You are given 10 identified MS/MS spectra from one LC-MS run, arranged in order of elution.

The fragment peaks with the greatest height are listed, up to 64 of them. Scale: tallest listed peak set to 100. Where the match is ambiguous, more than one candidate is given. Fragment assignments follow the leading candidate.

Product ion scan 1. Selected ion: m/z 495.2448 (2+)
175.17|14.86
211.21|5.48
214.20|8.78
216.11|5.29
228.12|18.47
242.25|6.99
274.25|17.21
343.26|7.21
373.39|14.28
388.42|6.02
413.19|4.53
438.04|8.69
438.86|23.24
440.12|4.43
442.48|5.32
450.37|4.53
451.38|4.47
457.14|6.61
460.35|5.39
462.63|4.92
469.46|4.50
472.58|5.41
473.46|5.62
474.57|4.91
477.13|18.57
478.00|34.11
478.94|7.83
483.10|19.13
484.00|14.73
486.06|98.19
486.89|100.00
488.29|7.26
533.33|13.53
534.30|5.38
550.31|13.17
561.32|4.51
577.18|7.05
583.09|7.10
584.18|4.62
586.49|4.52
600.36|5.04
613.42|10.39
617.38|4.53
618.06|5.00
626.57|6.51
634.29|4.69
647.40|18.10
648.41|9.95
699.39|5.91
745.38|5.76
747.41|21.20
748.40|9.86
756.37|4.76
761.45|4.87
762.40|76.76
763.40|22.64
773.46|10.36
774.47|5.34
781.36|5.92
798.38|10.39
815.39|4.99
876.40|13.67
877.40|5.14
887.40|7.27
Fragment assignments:
| m/z | ion |
|---|---|
| 175.17 | y1 |
| 211.21 | b2-NH3 |
| 228.12 | b2 |
| 274.25 | y2 |
| 343.26 | b3 |
| 373.39 | y3 |
| 438.86 | y7++ |
| 440.12 | b4-NH3 |
| 486.06 | parent-H2O++ |
| 533.33 | y4 |
| 534.30 | y4 isotope |
| 617.38 | b5 |
| 647.40 | y5 |
| 648.41 | y5 isotope |
| 699.39 | b6-NH3 |
| 745.38 | y6-NH3 |
| 762.40 | y6 |
| 763.40 | y6 isotope |
| 798.38 | b7-NH3 |
| 815.39 | b7 |
| 876.40 | y7 |
| 877.40 | y7 isotope |
Candidates, best first:
* LNDNC[+57.0215]VVR (99%)
Bonds covered: 7 of 7 | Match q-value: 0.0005

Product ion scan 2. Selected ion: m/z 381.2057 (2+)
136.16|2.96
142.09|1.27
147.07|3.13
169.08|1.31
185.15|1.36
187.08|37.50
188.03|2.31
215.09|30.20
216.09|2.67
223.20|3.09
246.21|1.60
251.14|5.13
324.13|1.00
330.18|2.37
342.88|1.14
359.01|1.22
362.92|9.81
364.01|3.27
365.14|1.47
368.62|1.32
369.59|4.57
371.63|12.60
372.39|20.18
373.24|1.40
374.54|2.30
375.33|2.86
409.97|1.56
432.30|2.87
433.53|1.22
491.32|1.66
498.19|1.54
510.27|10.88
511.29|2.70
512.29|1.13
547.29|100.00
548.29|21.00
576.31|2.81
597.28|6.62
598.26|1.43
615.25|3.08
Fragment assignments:
| m/z | ion |
|---|---|
| 147.07 | y1 |
| 187.08 | a2 |
| 215.09 | b2 |
| 330.18 | b3 |
| 372.39 | parent-H2O++ |
| 432.30 | y4 |
| 547.29 | y5 |
| 548.29 | y5 isotope |
| 597.28 | b6-H2O |
| 598.26 | b6-H2O isotope |
| 615.25 | b6 |
Candidates, best first:
* DVDSVVK (95%)
Bonds covered: 3 of 6 | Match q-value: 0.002

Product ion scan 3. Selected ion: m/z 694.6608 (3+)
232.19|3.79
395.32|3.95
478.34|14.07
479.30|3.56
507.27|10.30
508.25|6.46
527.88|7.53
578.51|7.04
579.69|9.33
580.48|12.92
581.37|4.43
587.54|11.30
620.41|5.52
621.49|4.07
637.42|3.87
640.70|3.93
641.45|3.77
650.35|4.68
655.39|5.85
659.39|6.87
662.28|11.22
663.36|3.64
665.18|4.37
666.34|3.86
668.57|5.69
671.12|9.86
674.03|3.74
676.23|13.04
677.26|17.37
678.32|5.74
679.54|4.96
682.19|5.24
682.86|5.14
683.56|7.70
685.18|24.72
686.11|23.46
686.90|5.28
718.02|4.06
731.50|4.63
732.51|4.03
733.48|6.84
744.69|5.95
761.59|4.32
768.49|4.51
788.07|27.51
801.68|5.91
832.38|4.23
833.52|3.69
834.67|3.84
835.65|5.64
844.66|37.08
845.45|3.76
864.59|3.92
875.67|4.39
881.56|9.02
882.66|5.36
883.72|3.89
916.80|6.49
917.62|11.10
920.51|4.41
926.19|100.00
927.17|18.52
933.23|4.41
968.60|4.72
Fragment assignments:
| m/z | ion |
|---|---|
| 662.28 | y6 |
| 663.36 | y6 isotope |
| 671.12 | y17+++ |
| 788.07 | y14++ |
| 844.66 | y15++ |
| 920.51 | y8 |
| 926.19 | y16++ |
| 968.60 | b17++ |
Candidates, best first:
* AC[+57.0215]YLSDNPLKEETVEGEK (99%)
Bonds covered: 7 of 17 | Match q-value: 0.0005

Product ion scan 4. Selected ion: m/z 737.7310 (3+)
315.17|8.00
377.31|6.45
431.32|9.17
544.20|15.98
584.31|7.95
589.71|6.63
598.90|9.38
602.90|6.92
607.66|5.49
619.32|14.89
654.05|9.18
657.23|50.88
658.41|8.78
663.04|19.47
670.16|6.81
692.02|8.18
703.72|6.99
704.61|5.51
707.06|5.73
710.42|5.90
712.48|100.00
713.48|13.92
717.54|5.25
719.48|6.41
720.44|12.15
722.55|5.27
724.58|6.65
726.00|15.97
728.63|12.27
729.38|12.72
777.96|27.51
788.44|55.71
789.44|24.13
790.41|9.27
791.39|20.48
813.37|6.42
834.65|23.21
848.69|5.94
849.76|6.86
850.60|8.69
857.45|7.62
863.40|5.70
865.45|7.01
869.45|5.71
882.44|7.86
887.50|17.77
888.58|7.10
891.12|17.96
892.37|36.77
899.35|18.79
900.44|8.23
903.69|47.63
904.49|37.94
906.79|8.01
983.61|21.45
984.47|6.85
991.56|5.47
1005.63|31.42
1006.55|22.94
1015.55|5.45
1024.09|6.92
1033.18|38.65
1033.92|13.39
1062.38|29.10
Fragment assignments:
| m/z | ion |
|---|---|
| 431.32 | y4 |
| 544.20 | y5 |
| 589.71 | b13-H2O++ |
| 598.90 | b13++ |
| 657.23 | y6 or b8 |
| 663.04 | b14++ |
| 712.48 | b15++ |
| 777.96 | y14++ or b16++ |
| 788.44 | y7 |
| 789.44 | y7 isotope |
| 834.65 | b17++ |
| 849.76 | y16++ |
| 869.45 | y8-H2O |
| 887.50 | y8 |
| 888.58 | y8 isotope |
| 891.12 | b18++ |
| 899.35 | b10 |
| 900.44 | b10 isotope |
| 906.79 | y17++ |
| 983.61 | b20++ |
| 1015.55 | y9 |
| 1024.09 | b21-H2O++ |
| 1033.18 | b21++ |
Candidates, best first:
* LGAASLGSNQPEAQVMIINAVK (90%)
Bonds covered: 10 of 21 | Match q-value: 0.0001

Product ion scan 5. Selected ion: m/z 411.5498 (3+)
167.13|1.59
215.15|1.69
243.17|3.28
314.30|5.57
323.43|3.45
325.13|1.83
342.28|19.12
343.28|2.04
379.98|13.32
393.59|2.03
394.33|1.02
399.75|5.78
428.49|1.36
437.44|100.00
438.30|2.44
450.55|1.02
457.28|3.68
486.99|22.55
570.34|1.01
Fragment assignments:
| m/z | ion |
|---|---|
| 243.17 | b2-H2O |
| 314.30 | y5-H2O++ |
| 323.43 | y5++ |
| 342.28 | b3-H2O |
| 379.98 | y6++ |
| 437.44 | y7++ |
| 457.28 | b4-H2O |
| 486.99 | y8++ |
Candidates, best first:
* EMVDLHTLFK (90%)
Bonds covered: 4 of 9 | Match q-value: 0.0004

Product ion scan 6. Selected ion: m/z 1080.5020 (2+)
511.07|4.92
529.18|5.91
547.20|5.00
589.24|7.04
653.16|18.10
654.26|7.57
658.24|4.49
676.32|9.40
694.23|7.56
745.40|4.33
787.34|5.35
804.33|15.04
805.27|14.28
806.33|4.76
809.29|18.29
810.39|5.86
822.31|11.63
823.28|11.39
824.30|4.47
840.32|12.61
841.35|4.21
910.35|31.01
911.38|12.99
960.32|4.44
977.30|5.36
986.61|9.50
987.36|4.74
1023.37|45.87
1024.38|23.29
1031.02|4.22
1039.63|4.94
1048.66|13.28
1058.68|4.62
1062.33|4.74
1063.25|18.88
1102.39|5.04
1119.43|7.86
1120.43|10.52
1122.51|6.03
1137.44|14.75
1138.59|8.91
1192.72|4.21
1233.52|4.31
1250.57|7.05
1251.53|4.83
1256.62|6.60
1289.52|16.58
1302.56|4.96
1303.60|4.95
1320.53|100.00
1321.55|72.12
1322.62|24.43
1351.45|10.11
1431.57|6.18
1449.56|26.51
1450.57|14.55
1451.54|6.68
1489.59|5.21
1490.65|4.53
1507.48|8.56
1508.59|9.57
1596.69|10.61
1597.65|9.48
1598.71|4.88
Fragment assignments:
| m/z | ion |
|---|---|
| 547.20 | b6-NH3 |
| 653.16 | y5 |
| 654.26 | y5 isotope |
| 694.23 | b7-NH3 |
| 809.29 | y7 |
| 810.39 | y7 isotope |
| 822.31 | b8-H2O |
| 840.32 | b8 |
| 841.35 | b8 isotope |
| 910.35 | y8 |
| 911.38 | y8 isotope |
| 986.61 | y18++ |
| 1023.37 | y9 |
| 1024.38 | y9 isotope |
| 1119.43 | b11-H2O |
| 1120.43 | b11-NH3 |
| 1122.51 | y10 |
| 1137.44 | b11 |
| 1138.59 | b11 isotope |
| 1233.52 | b12-NH3 |
| 1250.57 | b12 |
| 1251.53 | b12 isotope |
| 1302.56 | y12-H2O |
| 1320.53 | y12 |
| 1321.55 | y12 isotope |
| 1351.45 | b13 |
| 1431.57 | y13-H2O |
| 1449.56 | y13 |
| 1450.57 | y13 isotope |
| 1489.59 | b15-H2O |
| 1596.69 | y14 |
| 1597.65 | y14 isotope |
Candidates, best first:
* STGGNFFEPTVLTGVTDDM[+15.9949]R (90%)
Bonds covered: 9 of 19 | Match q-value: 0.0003

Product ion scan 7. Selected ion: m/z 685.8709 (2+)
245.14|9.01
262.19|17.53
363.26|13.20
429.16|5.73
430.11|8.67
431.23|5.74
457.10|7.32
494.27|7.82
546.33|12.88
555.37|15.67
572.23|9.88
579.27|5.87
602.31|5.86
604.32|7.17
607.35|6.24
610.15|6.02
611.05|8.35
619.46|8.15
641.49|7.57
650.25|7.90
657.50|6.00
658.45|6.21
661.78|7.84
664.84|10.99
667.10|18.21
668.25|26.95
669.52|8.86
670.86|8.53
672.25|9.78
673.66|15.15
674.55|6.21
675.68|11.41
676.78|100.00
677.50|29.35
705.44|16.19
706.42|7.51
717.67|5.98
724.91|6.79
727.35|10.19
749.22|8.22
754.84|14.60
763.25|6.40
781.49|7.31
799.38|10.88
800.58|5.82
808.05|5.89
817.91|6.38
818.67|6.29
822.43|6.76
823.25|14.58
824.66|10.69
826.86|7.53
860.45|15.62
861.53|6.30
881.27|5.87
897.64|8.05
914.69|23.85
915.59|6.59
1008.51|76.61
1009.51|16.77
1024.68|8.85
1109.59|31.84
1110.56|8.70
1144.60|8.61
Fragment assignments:
| m/z | ion |
|---|---|
| 245.14 | b2-NH3 |
| 262.19 | b2 |
| 363.26 | b3 |
| 457.10 | y3 |
| 555.37 | y9++ or b5-H2O |
| 572.23 | y4 |
| 658.45 | a6 |
| 668.25 | b6-H2O or y5-NH3 |
| 676.78 | parent-H2O++ |
| 799.38 | b7 |
| 914.69 | b8 |
| 915.59 | b8 isotope |
| 1008.51 | y8 |
| 1009.51 | y8 isotope |
| 1109.59 | y9 |
| 1110.56 | y9 isotope |
Candidates, best first:
* NFTPLLIDFYK (90%)
Bonds covered: 4 of 10 | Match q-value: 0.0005

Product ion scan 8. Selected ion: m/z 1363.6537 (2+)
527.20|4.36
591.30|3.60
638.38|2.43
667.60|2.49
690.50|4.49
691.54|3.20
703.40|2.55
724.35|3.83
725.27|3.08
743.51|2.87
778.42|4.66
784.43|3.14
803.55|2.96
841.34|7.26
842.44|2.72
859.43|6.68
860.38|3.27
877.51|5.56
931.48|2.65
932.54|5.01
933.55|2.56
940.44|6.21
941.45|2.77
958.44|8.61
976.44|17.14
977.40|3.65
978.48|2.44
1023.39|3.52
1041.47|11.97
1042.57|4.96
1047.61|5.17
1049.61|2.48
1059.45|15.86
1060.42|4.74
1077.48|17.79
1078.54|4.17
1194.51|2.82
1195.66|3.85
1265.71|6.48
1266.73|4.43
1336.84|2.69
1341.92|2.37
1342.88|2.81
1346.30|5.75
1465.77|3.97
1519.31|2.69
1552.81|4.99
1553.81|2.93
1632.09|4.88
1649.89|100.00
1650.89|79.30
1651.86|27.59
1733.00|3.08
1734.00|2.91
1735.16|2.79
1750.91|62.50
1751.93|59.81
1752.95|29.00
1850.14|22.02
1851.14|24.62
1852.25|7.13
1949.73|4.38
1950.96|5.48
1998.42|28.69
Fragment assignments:
| m/z | ion |
|---|---|
| 591.30 | y6 |
| 690.50 | y7 |
| 778.42 | b9 |
| 803.55 | y8 |
| 859.43 | b10-H2O |
| 877.51 | b10 |
| 932.54 | y9 |
| 933.55 | y9 isotope |
| 958.44 | b11-H2O |
| 976.44 | b11 |
| 977.40 | b11 isotope |
| 1047.61 | y10 |
| 1049.61 | a12 |
| 1059.45 | b12-H2O |
| 1060.42 | b12-H2O isotope |
| 1077.48 | b12 |
| 1078.54 | b12 isotope |
| 1194.51 | y11 |
| 1265.71 | y12 |
| 1266.73 | y12 isotope |
| 1465.77 | y14 |
| 1552.81 | y15 |
| 1553.81 | y15 isotope |
| 1649.89 | y16 |
| 1650.89 | y16 isotope |
| 1733.00 | y17-H2O |
| 1750.91 | y17 |
| 1751.93 | y17 isotope |
| 1850.14 | y18 |
| 1851.14 | y18 isotope |
Candidates, best first:
* SSSGGGESEVVTPSVTAFDEIVNSSVGK (90%)
Bonds covered: 13 of 27 | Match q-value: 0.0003

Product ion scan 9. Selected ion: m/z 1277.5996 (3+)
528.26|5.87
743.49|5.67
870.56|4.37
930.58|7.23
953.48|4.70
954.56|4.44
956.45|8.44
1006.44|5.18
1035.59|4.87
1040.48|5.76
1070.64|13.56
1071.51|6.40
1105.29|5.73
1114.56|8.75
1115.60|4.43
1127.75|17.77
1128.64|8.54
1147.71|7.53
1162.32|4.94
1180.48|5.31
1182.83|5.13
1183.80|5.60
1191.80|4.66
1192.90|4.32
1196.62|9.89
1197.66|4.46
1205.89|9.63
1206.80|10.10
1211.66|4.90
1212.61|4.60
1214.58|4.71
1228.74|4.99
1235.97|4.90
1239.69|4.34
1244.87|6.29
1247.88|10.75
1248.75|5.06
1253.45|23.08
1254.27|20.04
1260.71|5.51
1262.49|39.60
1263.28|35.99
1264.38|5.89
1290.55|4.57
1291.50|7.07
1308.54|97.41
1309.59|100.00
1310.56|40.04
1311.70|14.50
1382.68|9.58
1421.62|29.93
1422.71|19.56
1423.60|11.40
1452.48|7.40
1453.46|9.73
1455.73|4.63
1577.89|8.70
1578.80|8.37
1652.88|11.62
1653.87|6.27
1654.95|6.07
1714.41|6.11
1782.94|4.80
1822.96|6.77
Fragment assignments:
| m/z | ion |
|---|---|
| 528.26 | b5 |
| 743.49 | b7 |
| 953.48 | b9 |
| 956.45 | b17++ |
| 1040.48 | b10 |
| 1114.56 | y9 |
| 1115.60 | y9 isotope |
| 1127.75 | b20++ |
| 1196.62 | b22-H2O++ |
| 1205.89 | b22++ |
| 1211.66 | y10 |
| 1212.61 | y10 isotope |
| 1262.49 | b23++ |
| 1290.55 | y11-H2O |
| 1291.50 | y11-NH3 |
| 1308.54 | y11 |
| 1309.59 | y11 isotope |
| 1421.62 | y12 |
| 1422.71 | y12 isotope |
| 1577.89 | y14 |
| 1578.80 | y14 isotope |
| 1782.94 | b16 |
Candidates, best first:
* PSIDDSKPISWAEQVEQVEDGVLPPSSEQYDEEK (90%)
Bonds covered: 11 of 33 | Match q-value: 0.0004

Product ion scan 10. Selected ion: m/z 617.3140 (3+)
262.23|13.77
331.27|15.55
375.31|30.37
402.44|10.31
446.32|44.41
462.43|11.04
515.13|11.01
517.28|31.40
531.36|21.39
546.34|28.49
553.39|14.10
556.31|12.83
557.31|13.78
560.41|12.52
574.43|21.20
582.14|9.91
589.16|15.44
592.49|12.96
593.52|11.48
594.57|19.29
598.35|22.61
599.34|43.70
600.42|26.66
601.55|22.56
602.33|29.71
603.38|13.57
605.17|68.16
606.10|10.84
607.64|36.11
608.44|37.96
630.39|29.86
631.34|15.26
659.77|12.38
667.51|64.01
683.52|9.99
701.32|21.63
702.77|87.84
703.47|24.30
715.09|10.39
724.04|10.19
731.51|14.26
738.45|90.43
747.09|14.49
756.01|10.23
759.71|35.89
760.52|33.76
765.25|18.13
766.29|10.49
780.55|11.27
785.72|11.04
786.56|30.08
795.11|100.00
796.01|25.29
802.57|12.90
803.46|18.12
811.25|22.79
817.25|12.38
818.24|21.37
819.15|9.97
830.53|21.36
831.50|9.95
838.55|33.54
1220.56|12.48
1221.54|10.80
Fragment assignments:
| m/z | ion |
|---|---|
| 262.23 | y2 |
| 375.31 | y3 |
| 446.32 | y4 |
| 517.28 | y5 |
| 546.34 | b10++ |
| 630.39 | y6 |
| 631.34 | y6 isotope |
| 667.51 | b12++ |
| 702.77 | b13++ |
| 738.45 | b14++ |
| 747.09 | y14++ |
| 795.11 | b15++ |
| 802.57 | y15-H2O++ |
| 830.53 | y8 |
| 831.50 | y8 isotope |
| 838.55 | b16++ |
| 1220.56 | b11 |
| 1221.54 | b11 isotope |
Candidates, best first:
* DIENFSSNIAELAALSR (99%)
Bonds covered: 9 of 16 | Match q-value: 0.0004

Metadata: This one is from Magallana gigas. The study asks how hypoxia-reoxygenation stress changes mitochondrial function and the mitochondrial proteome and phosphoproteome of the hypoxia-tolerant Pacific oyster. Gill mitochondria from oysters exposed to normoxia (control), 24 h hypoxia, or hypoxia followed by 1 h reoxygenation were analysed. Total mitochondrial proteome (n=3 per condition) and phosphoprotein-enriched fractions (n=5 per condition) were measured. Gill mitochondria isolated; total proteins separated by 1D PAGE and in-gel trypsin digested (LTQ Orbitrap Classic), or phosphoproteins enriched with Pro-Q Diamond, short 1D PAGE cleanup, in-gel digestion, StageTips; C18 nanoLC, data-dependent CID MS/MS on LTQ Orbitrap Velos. Conditions of this sample: material: gill mitochondria; extract: phosphoprotein-enriched mitochondrial proteins. The peptides result from digestion with trypsin. Fragmentation = CID. Fragment tolerance: 0.5 m/z.